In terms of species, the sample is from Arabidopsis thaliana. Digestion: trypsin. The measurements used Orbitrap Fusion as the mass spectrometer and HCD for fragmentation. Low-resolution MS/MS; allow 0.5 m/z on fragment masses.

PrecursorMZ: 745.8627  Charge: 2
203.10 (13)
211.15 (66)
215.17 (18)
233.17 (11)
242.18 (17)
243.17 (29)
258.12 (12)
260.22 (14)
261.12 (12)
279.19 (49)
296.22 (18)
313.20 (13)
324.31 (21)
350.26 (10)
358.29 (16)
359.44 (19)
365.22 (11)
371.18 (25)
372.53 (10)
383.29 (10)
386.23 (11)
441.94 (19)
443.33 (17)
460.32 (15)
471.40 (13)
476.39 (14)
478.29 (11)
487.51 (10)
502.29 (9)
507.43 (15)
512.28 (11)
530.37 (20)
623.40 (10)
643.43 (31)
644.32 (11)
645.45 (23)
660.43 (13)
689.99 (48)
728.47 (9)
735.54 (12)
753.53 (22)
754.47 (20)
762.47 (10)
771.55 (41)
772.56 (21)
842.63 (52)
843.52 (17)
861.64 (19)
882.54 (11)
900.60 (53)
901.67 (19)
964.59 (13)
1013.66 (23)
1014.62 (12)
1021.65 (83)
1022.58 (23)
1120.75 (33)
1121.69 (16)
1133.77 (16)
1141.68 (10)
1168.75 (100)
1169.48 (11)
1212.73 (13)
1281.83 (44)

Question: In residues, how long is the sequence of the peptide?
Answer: Length: 13 residues.

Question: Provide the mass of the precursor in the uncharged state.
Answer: M = (m/z − 1.00728) × 2 = 1489.711 Da.

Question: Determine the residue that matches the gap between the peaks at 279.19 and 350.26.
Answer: The two peaks differ by 71.07; this matches alanine (A), residue mass 71.04.

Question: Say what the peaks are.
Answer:
279.19  y2 +ME
350.26  y3 +A
478.29  y4 +Q
1120.75  y10
243.17  b2 +IE
371.18  b3 +Q
753.53  b7
900.60  b8 +F
1013.66  b9 +L
1141.68  b10 +Q
1212.73  b11 +A
460.32  y4-H2O
735.54  b7-H2O
882.54  b8-H2O
215.17  a2
901.67  b8 isotope
1014.62  b9 isotope
1121.69  y10 isotope

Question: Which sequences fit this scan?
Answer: {"IEQPPTSFLQAME": "99%"}

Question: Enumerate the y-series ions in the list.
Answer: y2, y3, y4 and y10.

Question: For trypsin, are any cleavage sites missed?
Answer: Zero missed sites.

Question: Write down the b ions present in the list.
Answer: b2, b3, b7, b8, b9, b10 and b11.